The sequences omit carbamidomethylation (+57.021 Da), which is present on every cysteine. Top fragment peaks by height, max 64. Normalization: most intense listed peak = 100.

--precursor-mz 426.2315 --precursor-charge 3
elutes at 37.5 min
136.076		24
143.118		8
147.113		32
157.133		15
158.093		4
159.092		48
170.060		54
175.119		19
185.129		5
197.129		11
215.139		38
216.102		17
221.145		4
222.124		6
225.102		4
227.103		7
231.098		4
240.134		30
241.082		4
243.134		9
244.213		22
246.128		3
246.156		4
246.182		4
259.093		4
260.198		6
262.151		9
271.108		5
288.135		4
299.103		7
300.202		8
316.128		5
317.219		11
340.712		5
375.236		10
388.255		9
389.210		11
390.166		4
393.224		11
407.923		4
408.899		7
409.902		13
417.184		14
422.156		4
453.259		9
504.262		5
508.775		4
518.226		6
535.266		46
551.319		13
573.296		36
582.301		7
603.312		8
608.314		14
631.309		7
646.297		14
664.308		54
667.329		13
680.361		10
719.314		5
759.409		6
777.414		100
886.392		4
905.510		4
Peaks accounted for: 147.11 -> y(1) +K | 260.20 -> y(2) +L | 317.22 -> y(3) +G | 388.26 -> y(4) +A | 551.32 -> y(5) +Y | 680.36 -> y(6) +E | 777.41 -> y(7) +P | 389.21 -> y(7)++ | 905.51 -> y(8) +K | 453.26 -> y(8)++ | 582.30 -> y(10)++ +EE | 243.13 -> b(2) +LE | 759.41 -> y(7)-H2O | 508.78 -> y(9)-H2O++ | 573.30 -> y(10)-H2O++ | 215.14 -> a(2) | 390.17 -> internal PEY | 518.23 -> internal PEYAG | 631.31 -> internal PEYAGL | 136.08 -> immonium Y
Putative IDs:
1. LEEKPEYAGLK [99%]
Molecular formula: C58H93N13O19
Precursor mass error: +1.3 ppm
Backbone bonds with an ion: 10 of 10
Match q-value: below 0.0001
Taxon: Entamoeba histolytica
Neutral mass: 1275.673 Da

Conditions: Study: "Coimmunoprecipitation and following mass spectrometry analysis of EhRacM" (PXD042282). In terms of species, the sample is from Entamoeba histolytica HM-1:IMSS. Experimental condition: strain: HM-1:IMSS; material: trophozoites; genotype: HA-EhRacM overexpression; treatment: DSP crosslinking; medium: BIS medium; extract: anti-HA co-immunoprecipitation eluate. The digestion used trypsin. Acquisition instrument: Orbitrap Fusion Lumos.